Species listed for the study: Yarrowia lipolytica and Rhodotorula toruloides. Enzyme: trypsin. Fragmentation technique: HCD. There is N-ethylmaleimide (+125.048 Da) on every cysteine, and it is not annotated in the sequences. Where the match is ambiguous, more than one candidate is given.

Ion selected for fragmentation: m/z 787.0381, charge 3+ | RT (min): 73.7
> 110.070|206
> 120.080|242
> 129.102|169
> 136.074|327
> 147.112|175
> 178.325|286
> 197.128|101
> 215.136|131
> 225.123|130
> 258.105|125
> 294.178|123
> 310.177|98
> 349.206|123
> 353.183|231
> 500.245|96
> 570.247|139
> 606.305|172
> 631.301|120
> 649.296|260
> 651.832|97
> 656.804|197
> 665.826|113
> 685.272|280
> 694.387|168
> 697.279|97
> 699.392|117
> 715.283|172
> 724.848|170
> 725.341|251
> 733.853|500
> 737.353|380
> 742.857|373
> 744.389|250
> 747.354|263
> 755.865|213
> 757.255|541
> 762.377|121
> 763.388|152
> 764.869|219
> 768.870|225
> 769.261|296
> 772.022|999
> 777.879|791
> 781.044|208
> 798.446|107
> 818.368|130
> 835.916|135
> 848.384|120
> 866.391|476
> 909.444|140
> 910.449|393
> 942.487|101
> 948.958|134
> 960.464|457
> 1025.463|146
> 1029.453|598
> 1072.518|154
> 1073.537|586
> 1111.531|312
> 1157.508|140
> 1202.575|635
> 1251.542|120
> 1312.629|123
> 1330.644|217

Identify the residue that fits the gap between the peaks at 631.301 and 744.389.
The peaks are 113.088 apart, matching leucine or isoleucine (L/I) with residue mass 113.084.

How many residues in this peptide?
Peptide length = 19 residues.

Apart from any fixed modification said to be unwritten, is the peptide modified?
No, none to report.

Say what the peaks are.
147.112 (y1 +K), 349.206 (y3 +TT), 606.305 (y5 +EQ), 737.353 (y6 +M), 866.391 (y7 +E), 1029.453 (y8 +Y), 1157.508 (y9 +Q), 631.301 (b5), 744.389 (b6 +I), 960.464 (b8 +TD), 1073.537 (b9 +L), 1202.575 (b10 +E), 1330.644 (b11 +Q), 665.826 (b11 2+), 747.354 (b12 2+ +Y), 129.102 (y1-H2O), 848.384 (y7-H2O), 570.247 (y9-H2O 2+), 1312.629 (b11-H2O), 120.080 (Imm-F), 136.074 (Imm-Y)

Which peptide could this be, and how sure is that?
KPEEFITDLEQYEMEQTTK
Estimated probability: 99%
Lower-ranked matches: -

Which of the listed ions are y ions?
y1, y3, y5, y6, y7, y8 and y9.

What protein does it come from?
RNA helicase (Rt10032_c28g6851, A0A511KTF8, Rhodotorula toruloides), residues 371 to 389 (other genes whose proteins hold it: 2).